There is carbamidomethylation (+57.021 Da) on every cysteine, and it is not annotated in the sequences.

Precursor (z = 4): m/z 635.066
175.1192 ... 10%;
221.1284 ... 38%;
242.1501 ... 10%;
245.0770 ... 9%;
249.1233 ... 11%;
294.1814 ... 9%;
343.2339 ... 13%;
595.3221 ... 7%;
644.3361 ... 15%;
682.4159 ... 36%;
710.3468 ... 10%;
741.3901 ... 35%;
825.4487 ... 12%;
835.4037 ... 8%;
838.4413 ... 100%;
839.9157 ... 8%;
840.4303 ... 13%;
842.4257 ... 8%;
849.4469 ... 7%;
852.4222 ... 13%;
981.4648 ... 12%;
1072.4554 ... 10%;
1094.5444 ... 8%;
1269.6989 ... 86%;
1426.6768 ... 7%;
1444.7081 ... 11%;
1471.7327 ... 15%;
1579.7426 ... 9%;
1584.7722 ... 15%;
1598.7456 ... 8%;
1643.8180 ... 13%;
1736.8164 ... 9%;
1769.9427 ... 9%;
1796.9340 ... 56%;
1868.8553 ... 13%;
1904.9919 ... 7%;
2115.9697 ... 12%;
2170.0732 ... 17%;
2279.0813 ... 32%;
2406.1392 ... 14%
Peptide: LQQFFNHHMFILEQEEYKR [0.90]
Modifications: none
Formula: C117H169N31O31S
Monoisotopic mass: 2536.2321 Da
Species: Nematostella vectensis
Observed mass: 2536.235 Da
Residues whose order the peaks leave open: L1-Q2, Q3-I11, Q14-E15, E16-K18
Ions assigned:
* 175.1192 = y1+
* 242.1501 = b2+
* 595.3221 = y4+
* 835.4037 = y6-NH3+
* 852.4222 = y6+
* 981.4648 = y7+
* 1094.5444 = y8+
* 1426.6768 = b11-NH3+
* 2279.0813 = y17-NH3+
* 2406.1392 = y18-H2O+

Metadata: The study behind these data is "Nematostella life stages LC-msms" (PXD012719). This one is from Nematostella vectensis. The digesting enzyme was trypsin. These spectra were measured on Q Exactive. Note that fragments of known charge are reported as if singly charged.